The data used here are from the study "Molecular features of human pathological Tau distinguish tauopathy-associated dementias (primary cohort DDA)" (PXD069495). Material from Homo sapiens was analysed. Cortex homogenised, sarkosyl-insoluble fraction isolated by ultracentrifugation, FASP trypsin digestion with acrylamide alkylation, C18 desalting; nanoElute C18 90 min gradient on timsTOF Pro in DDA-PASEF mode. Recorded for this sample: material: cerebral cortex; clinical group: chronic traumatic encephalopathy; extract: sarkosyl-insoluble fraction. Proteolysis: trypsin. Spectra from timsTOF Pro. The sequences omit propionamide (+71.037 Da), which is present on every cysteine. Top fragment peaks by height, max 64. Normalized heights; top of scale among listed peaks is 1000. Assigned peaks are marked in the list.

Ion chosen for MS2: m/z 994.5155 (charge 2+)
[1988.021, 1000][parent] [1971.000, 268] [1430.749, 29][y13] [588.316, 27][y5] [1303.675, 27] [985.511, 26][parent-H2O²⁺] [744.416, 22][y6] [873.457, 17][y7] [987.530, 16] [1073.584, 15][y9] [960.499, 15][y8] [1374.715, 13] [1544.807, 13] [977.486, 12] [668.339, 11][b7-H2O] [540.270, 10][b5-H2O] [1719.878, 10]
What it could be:
* QNTTLGATQLSERPACVK	90%
Monoisotopic mass: 1987.0157 Da | Precursor error: +0.4 ppm | Intensity explained: 77% | Bonds covered: 6 of 17 | Neutral mass: 1987.016 Da | Stretches of unproven order: Q1-L5, G6-Q9, P14-K18